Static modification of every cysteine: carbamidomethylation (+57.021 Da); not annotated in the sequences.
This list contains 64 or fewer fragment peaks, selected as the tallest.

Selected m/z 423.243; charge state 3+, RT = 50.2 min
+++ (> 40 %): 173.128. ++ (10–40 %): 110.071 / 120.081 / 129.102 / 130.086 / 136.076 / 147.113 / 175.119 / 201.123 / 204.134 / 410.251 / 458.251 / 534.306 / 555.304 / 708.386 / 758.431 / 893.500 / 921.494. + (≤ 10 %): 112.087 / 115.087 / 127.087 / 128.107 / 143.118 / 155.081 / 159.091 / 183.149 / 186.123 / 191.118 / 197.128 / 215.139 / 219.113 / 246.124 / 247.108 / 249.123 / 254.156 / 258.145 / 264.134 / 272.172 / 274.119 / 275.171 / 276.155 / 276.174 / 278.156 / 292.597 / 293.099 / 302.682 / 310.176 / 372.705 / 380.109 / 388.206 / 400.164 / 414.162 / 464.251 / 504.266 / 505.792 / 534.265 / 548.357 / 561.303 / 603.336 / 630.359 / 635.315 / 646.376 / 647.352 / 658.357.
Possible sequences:
- SIGPVRPPPGYK (confidence 99%)
Elemental formula: C59H94N16O15
Theoretical neutral mass: 1266.7085 Da
Intensity explained: 44%
Cleavages seen: 7 of 11
Order taken from the database: S1-I2, P4-R6, P9-G10
Peak assignments: immonium R-NH3 (112.087), y1-H2O (129.102), y1-NH3 (130.086), immonium Y (136.076), y1 (147.113), a2 (173.128), b2 (201.123), b3 (258.145), y2 (310.176), int GPVR (410.251), y4 (464.251), y9²⁺ (505.792), y10²⁺ (534.306), y5 (561.303), y6 (658.357)

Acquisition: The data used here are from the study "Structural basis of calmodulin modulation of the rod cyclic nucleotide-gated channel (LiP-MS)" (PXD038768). Taxonomy: Bos taurus. The sample: material: rod outer segment membranes. Digested with trypsin. Which instrument and fragmentation? Orbitrap Exploris 480 and HCD.